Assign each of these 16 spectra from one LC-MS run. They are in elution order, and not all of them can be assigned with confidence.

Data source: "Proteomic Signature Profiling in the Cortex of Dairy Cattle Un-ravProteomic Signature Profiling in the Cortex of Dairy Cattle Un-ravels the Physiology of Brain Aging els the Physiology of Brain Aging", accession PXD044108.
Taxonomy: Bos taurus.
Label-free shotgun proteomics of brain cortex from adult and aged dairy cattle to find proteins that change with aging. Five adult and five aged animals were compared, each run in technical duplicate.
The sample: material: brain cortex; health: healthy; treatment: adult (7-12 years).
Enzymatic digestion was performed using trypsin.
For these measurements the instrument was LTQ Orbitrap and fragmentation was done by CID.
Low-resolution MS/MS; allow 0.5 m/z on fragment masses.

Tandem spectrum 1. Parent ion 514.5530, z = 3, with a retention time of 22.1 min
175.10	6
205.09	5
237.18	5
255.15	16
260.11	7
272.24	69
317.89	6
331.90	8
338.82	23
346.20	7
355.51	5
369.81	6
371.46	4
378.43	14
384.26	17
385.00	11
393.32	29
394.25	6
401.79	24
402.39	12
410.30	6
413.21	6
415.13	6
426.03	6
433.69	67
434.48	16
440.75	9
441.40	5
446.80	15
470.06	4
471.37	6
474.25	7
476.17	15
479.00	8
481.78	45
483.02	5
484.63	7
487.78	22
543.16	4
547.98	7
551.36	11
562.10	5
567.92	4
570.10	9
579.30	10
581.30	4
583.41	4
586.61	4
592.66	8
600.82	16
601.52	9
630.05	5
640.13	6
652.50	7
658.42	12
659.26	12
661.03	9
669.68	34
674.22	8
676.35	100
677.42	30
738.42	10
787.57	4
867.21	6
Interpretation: GM[+15.9949]HVC[+57.0215]HQPGNTC[+57.0215]K
Estimated confidence: 0.98
Matched peaks:
  205.09 b2
  338.82 y6 2+
  369.81 b6 2+
  433.69 b7 2+
  441.40 b4
  446.80 y11 3+
  471.37 y8 2+
  551.36 y9 2+
  567.92 b10 2+
  579.30 y5
  600.82 y10 2+
  669.68 y11 2+
  676.35 y6
  677.42 y6 M+1
  738.42 b6

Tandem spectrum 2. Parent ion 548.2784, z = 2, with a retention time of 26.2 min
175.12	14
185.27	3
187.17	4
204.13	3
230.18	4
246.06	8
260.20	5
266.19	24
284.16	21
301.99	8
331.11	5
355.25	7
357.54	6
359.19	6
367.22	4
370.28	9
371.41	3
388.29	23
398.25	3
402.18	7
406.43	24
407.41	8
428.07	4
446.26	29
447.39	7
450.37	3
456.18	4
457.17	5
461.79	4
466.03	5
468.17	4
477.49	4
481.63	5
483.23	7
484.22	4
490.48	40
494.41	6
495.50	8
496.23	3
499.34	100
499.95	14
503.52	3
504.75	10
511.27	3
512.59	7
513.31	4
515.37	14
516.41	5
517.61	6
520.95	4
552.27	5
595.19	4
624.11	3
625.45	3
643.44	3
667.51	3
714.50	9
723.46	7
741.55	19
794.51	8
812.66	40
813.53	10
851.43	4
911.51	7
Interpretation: WPAKDSYTK
Estimated confidence: 0.90
Matched peaks:
  230.18 y2-H2O
  266.19 b2-H2O
  284.16 b2
  355.25 b3
  483.23 b4
  667.51 b6-H2O
  723.46 y6-H2O
  741.55 y6
  794.51 y7-H2O
  812.66 y7
  813.53 y7 M+1

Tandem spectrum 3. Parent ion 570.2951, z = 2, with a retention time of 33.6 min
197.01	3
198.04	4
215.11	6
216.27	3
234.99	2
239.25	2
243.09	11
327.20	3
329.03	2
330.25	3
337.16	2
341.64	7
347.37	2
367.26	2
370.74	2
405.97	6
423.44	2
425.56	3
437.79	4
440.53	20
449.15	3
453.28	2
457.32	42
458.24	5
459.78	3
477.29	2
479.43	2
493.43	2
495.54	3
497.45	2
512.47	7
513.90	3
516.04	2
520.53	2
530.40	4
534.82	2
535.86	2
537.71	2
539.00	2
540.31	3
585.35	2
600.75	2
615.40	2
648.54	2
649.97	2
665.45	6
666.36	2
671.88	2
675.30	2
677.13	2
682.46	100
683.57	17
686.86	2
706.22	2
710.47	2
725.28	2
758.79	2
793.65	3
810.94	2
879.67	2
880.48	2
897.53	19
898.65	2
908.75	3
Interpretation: LESQPQPQGR
Estimated confidence: 0.99
Matched peaks:
  243.09 b2
  330.25 b3
  440.53 y8-H2O 2+
  457.32 y4
  585.35 y5
  682.46 y6
  683.57 y6 M+1
  897.53 y8
  898.65 y8 M+1

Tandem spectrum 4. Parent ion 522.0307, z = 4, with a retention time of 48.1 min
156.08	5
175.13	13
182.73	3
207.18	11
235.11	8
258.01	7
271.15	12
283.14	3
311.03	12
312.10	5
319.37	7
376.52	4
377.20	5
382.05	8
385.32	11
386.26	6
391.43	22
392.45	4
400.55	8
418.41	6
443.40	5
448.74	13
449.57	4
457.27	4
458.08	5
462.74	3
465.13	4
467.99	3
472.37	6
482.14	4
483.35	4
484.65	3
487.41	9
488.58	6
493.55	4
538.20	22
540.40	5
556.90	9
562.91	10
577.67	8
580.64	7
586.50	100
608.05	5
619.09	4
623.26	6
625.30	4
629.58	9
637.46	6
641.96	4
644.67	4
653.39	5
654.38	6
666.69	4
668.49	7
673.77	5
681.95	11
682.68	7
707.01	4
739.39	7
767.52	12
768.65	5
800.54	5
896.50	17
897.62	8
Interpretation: EAQAEKQEPPAAPTPPPAKK
Estimated confidence: 0.90
Matched peaks:
  311.03 b3-H2O
  382.05 b4-H2O
  391.43 y12 3+
  443.40 y4
  538.20 y11 2+
  540.40 y5
  562.91 y16 3+
  586.50 y12 2+
  637.46 y6
  767.52 b7-H2O
  768.65 b7-H2O M+1
  896.50 b8-H2O
  897.62 b8-H2O M+1

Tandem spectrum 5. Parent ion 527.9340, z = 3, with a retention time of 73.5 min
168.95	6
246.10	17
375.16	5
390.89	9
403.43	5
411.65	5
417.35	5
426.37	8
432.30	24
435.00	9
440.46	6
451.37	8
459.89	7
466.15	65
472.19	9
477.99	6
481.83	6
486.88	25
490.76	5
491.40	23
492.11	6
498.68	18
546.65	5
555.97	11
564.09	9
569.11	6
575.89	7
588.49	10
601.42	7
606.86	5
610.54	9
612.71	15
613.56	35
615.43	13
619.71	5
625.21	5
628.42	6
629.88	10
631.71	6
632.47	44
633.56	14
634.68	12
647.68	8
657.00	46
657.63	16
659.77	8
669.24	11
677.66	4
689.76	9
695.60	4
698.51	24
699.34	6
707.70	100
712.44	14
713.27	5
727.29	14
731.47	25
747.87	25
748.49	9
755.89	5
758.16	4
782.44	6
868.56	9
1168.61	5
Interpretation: APTSDEIHVTVGEAR
Estimated confidence: 0.99
Matched peaks:
  246.10 y2
  375.16 y3
  417.35 b8-H2O 2+
  432.30 y4
  435.00 y8 2+
  472.19 b5 or y13 3+
  491.40 y9 2+
  555.97 y10 2+
  575.89 b11 2+
  601.42 b6
  613.56 y11 2+
  615.43 y6-NH3
  632.47 y6
  633.56 y6 M+1
  657.00 y12 2+
  669.24 b13 2+
  695.60 b14-H2O 2+
  698.51 y13-H2O 2+
  707.70 y13 2+
  731.47 y7
  755.89 y14 2+
  868.56 y8

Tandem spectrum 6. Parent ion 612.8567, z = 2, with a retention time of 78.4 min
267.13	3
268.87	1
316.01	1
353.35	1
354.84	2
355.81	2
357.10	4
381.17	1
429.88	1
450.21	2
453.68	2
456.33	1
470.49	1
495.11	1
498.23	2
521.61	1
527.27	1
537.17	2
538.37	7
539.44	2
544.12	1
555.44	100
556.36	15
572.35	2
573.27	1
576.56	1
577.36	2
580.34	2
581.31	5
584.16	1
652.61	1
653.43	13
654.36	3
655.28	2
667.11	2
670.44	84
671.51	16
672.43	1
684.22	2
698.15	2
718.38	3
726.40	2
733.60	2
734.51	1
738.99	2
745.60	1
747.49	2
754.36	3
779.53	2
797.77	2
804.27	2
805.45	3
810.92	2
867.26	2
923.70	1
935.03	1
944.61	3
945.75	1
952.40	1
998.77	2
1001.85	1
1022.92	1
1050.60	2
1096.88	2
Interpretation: RGVIEDPALVR
Estimated confidence: 0.40
Matched peaks:
  555.44 y5
  556.36 y5 M+1
  653.43 b6-NH3 or y6-NH3
  670.44 y6
  671.51 y6 M+1

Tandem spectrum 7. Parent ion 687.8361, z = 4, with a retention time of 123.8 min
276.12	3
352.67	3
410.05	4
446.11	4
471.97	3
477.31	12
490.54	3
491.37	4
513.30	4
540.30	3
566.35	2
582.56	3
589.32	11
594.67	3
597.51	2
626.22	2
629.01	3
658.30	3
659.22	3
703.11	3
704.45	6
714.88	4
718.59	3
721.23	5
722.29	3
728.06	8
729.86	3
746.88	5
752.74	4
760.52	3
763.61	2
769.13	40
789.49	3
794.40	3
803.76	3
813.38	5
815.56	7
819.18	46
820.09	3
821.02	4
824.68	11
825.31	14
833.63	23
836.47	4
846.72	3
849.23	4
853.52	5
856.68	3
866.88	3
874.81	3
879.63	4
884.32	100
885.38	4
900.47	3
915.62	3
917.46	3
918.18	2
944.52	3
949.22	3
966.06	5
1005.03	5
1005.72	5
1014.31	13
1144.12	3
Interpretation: unidentified

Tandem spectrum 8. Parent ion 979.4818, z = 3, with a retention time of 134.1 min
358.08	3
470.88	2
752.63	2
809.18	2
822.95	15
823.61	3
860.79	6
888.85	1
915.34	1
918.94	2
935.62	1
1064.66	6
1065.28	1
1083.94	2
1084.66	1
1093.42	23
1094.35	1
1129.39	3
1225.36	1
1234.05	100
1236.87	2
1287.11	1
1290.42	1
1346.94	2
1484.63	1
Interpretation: DELLPLAGPGSQWLGDRGEGEDEAVTPK
Estimated confidence: 0.60
Matched peaks:
  358.08 b3
  822.95 y24 3+
  860.79 y25 3+
  1064.66 y20 2+
  1083.94 y21-H2O 2+
  1093.42 y21 2+
  1234.05 y24 2+

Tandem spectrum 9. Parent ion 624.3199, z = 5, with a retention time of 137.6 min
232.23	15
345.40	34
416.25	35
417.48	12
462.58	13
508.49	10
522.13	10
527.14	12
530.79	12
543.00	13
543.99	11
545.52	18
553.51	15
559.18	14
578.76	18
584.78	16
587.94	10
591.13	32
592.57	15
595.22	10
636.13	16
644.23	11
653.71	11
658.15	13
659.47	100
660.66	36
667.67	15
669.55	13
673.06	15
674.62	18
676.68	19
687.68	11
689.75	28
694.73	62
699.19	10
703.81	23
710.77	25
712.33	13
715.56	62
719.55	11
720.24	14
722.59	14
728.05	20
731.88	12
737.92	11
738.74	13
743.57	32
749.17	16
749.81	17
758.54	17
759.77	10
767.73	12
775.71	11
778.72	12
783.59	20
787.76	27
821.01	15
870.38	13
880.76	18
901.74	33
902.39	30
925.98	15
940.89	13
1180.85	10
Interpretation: M[+15.9949]LTAEEKAAVTAFWSKVHVDEVGGEALGR
Estimated confidence: 0.98
Matched peaks:
  232.23 y2
  345.40 y3
  416.25 y4
  545.52 y5
  659.47 y7
  660.66 y7 M+1
  669.55 y13 2+
  743.57 y21 3+
  758.54 y8
  783.59 b14 2+
  901.74 b25 3+
  940.89 b17 2+
  1180.85 b21 2+

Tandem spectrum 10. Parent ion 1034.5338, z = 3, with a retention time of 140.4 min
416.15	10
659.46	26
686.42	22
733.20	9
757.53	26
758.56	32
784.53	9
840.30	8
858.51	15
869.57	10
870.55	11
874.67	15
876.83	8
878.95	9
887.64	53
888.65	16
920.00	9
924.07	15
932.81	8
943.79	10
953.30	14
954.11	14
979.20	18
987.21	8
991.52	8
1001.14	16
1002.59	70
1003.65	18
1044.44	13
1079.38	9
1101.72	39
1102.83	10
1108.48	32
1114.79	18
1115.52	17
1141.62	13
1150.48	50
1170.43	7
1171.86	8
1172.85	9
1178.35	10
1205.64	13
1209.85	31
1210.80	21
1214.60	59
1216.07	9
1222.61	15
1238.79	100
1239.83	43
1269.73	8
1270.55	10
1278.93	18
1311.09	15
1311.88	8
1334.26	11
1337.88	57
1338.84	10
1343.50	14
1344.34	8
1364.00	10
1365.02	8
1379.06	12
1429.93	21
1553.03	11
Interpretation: MLTAEEKAAVTAFWSKVHVDEVGGEALGR
Estimated confidence: 0.99
Matched peaks:
  659.46 y7
  758.56 y8
  869.57 y9-H2O
  887.64 y9
  888.65 y9 M+1
  932.81 b17 2+
  943.79 y17 2+
  979.20 y18 2+
  1001.14 b18 2+
  1002.59 y10
  1003.65 y10 M+1
  1079.38 y20 2+
  1101.72 y11
  1102.83 y11 M+1
  1108.48 b20 2+
  1114.79 y21 2+
  1150.48 y22 2+
  1172.85 b21 2+
  1214.60 y23 2+
  1222.61 b22 2+
  1238.79 y12
  1239.83 y12 M+1
  1278.93 y24 2+
  1337.88 y13
  1338.84 y13 M+1
  1343.50 y25 2+
  1379.06 y26 2+
  1553.03 y15

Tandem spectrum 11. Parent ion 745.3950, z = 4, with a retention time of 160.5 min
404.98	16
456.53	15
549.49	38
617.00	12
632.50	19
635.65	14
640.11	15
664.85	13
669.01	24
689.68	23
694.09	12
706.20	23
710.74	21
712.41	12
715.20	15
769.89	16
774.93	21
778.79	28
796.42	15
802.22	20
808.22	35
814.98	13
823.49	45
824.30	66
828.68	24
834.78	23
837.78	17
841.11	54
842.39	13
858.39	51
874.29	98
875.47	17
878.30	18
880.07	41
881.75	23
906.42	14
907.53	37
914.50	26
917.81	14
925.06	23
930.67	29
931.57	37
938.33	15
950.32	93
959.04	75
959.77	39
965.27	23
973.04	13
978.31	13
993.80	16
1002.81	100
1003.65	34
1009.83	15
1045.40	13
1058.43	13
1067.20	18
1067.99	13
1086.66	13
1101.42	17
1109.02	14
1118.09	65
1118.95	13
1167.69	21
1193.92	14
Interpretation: MGASIDAVTESGLTPLHVASFMGHLPIVK
Estimated confidence: 0.99
Matched peaks:
  549.49 y15 3+
  669.01 y19 3+
  774.93 y14 2+
  823.49 y15 2+
  841.11 b17 2+
  874.29 y16 2+ or b26 3+
  907.53 y26 3+
  930.67 y17 2+
  959.04 y18 2+
  1002.81 y19 2+
  1067.20 y20 2+
  1101.42 b12-H2O
  1118.09 y21 2+

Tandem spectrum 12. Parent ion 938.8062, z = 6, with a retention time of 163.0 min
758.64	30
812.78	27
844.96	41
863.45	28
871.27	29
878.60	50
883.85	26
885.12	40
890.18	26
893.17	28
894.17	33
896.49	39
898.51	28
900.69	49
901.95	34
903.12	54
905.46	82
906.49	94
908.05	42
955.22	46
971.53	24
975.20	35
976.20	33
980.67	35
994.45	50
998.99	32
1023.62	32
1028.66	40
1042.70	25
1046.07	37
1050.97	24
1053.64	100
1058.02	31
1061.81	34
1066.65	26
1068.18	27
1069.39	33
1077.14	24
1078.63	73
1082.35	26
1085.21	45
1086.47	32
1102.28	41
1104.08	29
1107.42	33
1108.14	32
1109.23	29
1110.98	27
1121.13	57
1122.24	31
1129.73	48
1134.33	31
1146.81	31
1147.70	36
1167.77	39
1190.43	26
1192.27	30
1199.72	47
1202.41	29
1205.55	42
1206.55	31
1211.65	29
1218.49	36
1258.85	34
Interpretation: unknown

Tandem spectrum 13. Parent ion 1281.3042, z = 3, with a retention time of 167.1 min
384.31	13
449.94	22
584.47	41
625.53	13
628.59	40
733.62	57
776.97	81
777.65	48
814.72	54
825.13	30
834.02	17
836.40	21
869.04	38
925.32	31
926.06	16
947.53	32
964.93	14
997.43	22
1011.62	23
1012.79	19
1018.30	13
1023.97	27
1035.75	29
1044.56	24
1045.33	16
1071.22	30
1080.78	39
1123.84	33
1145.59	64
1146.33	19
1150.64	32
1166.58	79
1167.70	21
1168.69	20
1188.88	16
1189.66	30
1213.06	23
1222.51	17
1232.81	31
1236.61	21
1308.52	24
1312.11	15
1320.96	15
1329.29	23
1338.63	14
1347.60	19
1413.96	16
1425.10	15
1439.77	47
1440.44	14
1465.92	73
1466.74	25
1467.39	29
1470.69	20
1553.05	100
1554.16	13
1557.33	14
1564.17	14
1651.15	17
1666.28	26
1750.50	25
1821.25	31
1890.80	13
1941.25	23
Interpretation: TLYEEAEEANDLSQQVATLAISPTTPGPTWPGDALR
Estimated confidence: 0.90
Matched peaks:
  628.59 y6
  733.62 y14 2+ or b13 2+
  814.72 y7
  836.40 b7
  869.04 y17 2+
  947.53 b8-H2O
  997.43 b18 2+
  1011.62 y20 2+
  1145.59 b21 2+
  1150.64 b10
  1166.58 y11
  1167.70 y11 M+1
  1232.81 y24 2+
  1465.92 y14 or b13
  1553.05 y15
  1554.16 y15 M+1
  1666.28 y16
  1821.25 b16

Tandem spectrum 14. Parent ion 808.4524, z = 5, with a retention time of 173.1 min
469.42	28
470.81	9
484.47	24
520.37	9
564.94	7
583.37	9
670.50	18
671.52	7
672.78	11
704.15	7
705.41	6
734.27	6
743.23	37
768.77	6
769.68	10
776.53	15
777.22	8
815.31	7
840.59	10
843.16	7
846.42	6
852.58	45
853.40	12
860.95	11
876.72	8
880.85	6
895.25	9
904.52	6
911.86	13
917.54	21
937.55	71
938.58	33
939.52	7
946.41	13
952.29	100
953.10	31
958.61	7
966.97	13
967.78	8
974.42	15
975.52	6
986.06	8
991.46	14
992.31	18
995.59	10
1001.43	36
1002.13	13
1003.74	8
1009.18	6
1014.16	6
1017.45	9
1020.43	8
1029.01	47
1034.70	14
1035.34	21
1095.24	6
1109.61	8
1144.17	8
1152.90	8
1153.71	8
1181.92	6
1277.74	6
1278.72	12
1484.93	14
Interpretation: LRVDPVNFKLLSHSLLVTLASHLPSDFTPAVHASLDK
Estimated confidence: 0.90
Matched peaks:
  469.42 y9 2+
  484.47 b4
  670.50 y6
  671.52 y6 M+1
  743.23 y14 2+
  769.68 y7
  776.53 b7-H2O
  840.59 y8
  852.58 b23 3+
  860.95 b15 2+
  911.86 y17 2+
  917.54 b16 2+
  937.55 y9
  938.58 y9 M+1
  952.29 b26 3+
  966.97 b17 2+
  1003.74 y19 2+
  1017.45 b18 2+
  1109.61 b20 2+
  1152.90 b21 2+
  1484.93 y14

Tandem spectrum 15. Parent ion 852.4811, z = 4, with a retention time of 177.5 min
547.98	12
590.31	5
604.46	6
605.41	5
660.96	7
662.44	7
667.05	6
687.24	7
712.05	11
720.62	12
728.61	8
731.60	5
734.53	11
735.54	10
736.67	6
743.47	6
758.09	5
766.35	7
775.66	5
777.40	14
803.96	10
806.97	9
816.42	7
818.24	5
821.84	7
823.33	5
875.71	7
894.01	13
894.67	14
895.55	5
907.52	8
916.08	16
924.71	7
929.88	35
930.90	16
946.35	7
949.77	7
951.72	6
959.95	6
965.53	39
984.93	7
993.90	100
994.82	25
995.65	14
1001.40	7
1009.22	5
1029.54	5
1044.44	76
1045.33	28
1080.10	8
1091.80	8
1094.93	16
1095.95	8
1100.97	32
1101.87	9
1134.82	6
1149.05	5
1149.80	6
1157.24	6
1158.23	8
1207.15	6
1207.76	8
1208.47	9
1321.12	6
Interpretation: AVLSKEYGFVILTGAASFLMVTHLAINVSKAR
Estimated confidence: 0.90
Matched peaks:
  547.98 b10 2+
  720.62 y13 2+
  894.01 y16 2+
  929.88 y17 2+
  965.53 y18 2+
  993.90 y19 2+
  1044.44 y20 2+
  1100.97 y21 2+
  1157.24 y22 2+
  1207.76 b11

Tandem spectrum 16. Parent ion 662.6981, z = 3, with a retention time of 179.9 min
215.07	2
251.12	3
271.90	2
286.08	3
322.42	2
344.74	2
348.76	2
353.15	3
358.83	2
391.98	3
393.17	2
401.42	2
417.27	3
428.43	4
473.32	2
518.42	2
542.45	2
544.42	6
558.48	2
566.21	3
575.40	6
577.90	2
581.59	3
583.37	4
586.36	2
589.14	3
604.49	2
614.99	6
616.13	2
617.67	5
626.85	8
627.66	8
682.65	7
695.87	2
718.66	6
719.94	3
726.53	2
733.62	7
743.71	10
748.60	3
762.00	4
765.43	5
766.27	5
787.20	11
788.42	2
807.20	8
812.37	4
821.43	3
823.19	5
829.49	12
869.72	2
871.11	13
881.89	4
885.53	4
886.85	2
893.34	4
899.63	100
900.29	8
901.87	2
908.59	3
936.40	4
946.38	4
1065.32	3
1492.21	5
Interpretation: GMGGAFVLVLYDEIKKFV
Estimated confidence: 0.90
Matched peaks:
  577.90 y9 2+
  807.20 y13 2+
  871.11 y15 2+
  899.63 y16 2+